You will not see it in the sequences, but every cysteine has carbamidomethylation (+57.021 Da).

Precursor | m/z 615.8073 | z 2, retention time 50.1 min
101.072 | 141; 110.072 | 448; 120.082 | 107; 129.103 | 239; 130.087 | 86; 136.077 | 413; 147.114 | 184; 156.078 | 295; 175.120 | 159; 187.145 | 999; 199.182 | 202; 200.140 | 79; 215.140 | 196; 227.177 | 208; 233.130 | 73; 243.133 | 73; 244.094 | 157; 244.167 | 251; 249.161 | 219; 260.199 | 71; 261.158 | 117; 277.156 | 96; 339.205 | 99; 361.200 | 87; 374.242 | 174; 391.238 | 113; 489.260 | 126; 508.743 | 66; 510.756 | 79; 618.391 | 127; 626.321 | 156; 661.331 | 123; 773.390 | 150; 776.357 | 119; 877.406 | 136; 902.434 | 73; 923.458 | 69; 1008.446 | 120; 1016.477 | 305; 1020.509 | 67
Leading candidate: TINEFHQWR (confidence 99%)
Modifications: none
Chemical formula: C56H79N17O15
Calculated monoisotopic mass: 1229.5942 Da
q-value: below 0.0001
Neutral mass: 1229.600 Da
Order not shown by the fragments: T1-I2
Fragment assignments:
101.072 | 141 = imm Q; 110.072 | 448 = imm H; 120.082 | 107 = imm F; 129.103 | 239 = ?; 130.087 | 86 = ?; 136.077 | 413 = ?; 147.114 | 184 = ?; 156.078 | 295 = ?; 175.120 | 159 = y1; 187.145 | 999 = a2; 199.182 | 202 = ?; 200.140 | 79 = ?; 215.140 | 196 = b2; 227.177 | 208 = ?; 233.130 | 73 = ?; 243.133 | 73 = ?; 244.094 | 157 = int(NE); 244.167 | 251 = ?; 249.161 | 219 = ?; 260.199 | 71 = ?; 261.158 | 117 = ?; 277.156 | 96 = ?; 339.205 | 99 = ?; 361.200 | 87 = y2; 374.242 | 174 = ?; 391.238 | 113 = ?; 489.260 | 126 = y3; 508.743 | 66 = y7²⁺; 510.756 | 79 = ?; 618.391 | 127 = ?; 626.321 | 156 = y4; 661.331 | 123 = ?; 773.390 | 150 = y5; 776.357 | 119 = ?; 877.406 | 136 = ?; 902.434 | 73 = y6; 923.458 | 69 = ?; 1008.446 | 120 = ?; 1016.477 | 305 = y7; 1020.509 | 67 = ?

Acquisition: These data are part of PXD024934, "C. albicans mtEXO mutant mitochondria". Sampled organism(s): Candida albicans. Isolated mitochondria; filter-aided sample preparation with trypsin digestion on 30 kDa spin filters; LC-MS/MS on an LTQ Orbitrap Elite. The protease here was trypsin. Mass spectrometer: LTQ Orbitrap Elite. Fragmentation method: HCD.